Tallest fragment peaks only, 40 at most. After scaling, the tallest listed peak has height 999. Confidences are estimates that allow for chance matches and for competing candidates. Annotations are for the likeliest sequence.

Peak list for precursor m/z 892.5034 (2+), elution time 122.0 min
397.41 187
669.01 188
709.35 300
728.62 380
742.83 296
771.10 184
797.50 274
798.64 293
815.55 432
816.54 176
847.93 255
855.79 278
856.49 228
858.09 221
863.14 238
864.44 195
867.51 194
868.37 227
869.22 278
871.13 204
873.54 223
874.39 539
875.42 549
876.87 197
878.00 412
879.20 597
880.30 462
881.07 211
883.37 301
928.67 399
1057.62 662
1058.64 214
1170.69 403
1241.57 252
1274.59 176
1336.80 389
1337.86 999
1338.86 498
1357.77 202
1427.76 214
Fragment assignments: y3 at 397.41, y6 at 728.62, y7 at 815.55, y8 at 928.67, y9 at 1057.62, y10 at 1170.69, y13 at 1427.76, y14²⁺ at 771.10, b9 at 856.49, b13 at 1274.59, b8-H2O at 709.35, y7-H2O or y15-H2O²⁺ at 797.50, parent-H2O²⁺ at 883.37, y7+i at 816.54, y9+i at 1058.64
Proposed peptides:
#1 ATAIADALELSFALIHK, secure
Mods: none
Formula: C82H134N20O24
Error: +2.4 ppm
Backbone bonds with an ion: 9 of 16
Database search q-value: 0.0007
From protein: Ribose-phosphate pyrophosphokinase 5 (PRS5, Q12265)
Protein positions: 292-308
Stretches of unproven order: A1-A3, A5-A7, F12-A13, I15-K17

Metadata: The origin of the sample is Saccharomyces cerevisiae. The sample: run type: fraction series; material: daughter cells; time: one synchronized cell cycle from virgin G1 cells; fraction: 10. The peptides result from digestion with trypsin. The mass spectrometer was LTQ Orbitrap. Fragment tolerance: 0.5 m/z.